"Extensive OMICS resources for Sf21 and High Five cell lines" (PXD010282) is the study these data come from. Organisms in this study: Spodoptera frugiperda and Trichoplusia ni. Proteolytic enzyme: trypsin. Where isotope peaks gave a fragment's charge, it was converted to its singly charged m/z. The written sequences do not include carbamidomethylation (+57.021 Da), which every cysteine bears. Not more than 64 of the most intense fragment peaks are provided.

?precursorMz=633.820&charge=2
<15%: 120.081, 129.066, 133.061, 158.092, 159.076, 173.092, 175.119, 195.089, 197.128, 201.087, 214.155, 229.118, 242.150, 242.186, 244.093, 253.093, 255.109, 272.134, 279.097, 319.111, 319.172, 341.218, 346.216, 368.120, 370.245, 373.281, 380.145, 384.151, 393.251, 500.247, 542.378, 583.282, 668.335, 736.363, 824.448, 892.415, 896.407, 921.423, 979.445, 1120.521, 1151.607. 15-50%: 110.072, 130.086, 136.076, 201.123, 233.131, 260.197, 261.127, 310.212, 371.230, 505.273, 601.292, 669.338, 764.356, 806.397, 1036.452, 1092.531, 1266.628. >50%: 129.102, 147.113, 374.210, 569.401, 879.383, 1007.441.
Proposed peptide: DREVTYDQLK, 99%
Theoretical neutral mass: 1265.6252 Da
Bonds covered: 8 of 9
Precursor neutral mass: 1265.625 Da
Order taken from the database: E3-V4
Identified fragments: y(1) +K = 147.11, y(2) +L = 260.20, y(9) = 1151.61, b(2) +DR = 272.13, b(4) +EV = 500.25, b(5) +T = 601.29, b(6) +Y = 764.36, b(7) +D = 879.38, b(8) +Q = 1007.44, b(9) +L = 1120.52, y(1)-H2O = 129.10, y(1)-NH3 = 130.09, y(2)-H2O = 242.19, y(3)-H2O = 370.25, y(3)-NH3 = 371.23, b(2)-NH3 = 255.11, b(3)-NH3 = 384.15, b(5)-H2O = 583.28, a(6) = 736.36, a(8) = 979.45, a(9) = 1092.53, parent = 1266.63, TYD internal = 380.15, immonium Y = 136.08